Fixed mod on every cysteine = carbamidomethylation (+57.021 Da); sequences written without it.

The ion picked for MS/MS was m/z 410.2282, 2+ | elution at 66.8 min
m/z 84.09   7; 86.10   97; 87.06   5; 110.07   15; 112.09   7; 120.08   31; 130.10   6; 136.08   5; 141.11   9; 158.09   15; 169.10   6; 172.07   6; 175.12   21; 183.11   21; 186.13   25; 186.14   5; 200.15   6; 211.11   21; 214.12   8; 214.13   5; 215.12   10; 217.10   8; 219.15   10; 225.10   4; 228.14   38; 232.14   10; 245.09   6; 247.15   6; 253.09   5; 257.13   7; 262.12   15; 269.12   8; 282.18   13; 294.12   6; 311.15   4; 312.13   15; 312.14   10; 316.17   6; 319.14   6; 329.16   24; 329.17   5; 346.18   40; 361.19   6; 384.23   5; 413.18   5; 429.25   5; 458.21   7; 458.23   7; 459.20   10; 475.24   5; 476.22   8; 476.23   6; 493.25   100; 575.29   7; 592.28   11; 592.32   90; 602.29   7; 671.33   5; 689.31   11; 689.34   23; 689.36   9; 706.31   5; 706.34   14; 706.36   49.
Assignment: INVFNGR
P(correct): 0.99
Runners-up: nothing close
Mods: none | Molecular formula: C36H58N12O10 | Calculated monoisotopic mass: 818.4399 Da | Precursor error: +2.4 ppm | From protein: Aconitate hydratase B (acnB, P56418) | Position in protein: 562-568 | Organism: Helicobacter pylori | Measured neutral mass: 818.442 Da | Stretches of unproven order: none
Fragment matches:
m/z 84.09   7 <unassigned>; 86.10   97 <unassigned>; 87.06   5 <unassigned>; 110.07   15 <unassigned>; 112.09   7 <unassigned>; 120.08   31 <imm. F>; 130.10   6 <unassigned>; 136.08   5 <unassigned>; 141.11   9 <unassigned>; 158.09   15 <y1-NH3>; 169.10   6 <unassigned>; 172.07   6 <unassigned>; 175.12   21 <y1>; 183.11   21 <unassigned>; 186.13   25 <unassigned>; 186.14   5 <unassigned>; 200.15   6 <unassigned>; 211.11   21 <b2-NH3>; 214.12   8 <unassigned>; 214.13   5 <unassigned>; 215.12   10 <y2-NH3>; 217.10   8 <unassigned>; 219.15   10 <int(VF-CO)>; 225.10   4 <unassigned>; 228.14   38 <b2>; 232.14   10 <y2>; 245.09   6 <unassigned>; 247.15   6 <int(VF)>; 253.09   5 <unassigned>; 257.13   7 <unassigned>; 262.12   15 <int(FN)>; 269.12   8 <unassigned>; 282.18   13 <unassigned>; 294.12   6 <unassigned>; 311.15   4 <unassigned>; 312.13   15 <unassigned>; 312.14   10 <unassigned>; 316.17   6 <unassigned>; 319.14   6 <int(FNG)>; 329.16   24 <y3-NH3>; 329.17   5 <unassigned>; 346.18   40 <y3>; 361.19   6 <int(NVF)>; 384.23   5 <unassigned>; 413.18   5 <unassigned>; 429.25   5 <unassigned>; 458.21   7 <unassigned>; 458.23   7 <unassigned>; 459.20   10 <unassigned>; 475.24   5 <y4-H2O>; 476.22   8 <unassigned>; 476.23   6 <y4-NH3>; 493.25   100 <y4>; 575.29   7 <y5-NH3>; 592.28   11 <unassigned>; 592.32   90 <y5>; 602.29   7 <unassigned>; 671.33   5 <unassigned>; 689.31   11 <unassigned>; 689.34   23 <y6-NH3>; 689.36   9 <unassigned>; 706.31   5 <unassigned>; 706.34   14 <unassigned>; 706.36   49 <y6>.

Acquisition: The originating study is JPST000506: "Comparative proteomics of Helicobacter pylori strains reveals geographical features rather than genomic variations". Recorded for this sample: organism: Helicobacter pylori. Cleaved with trypsin.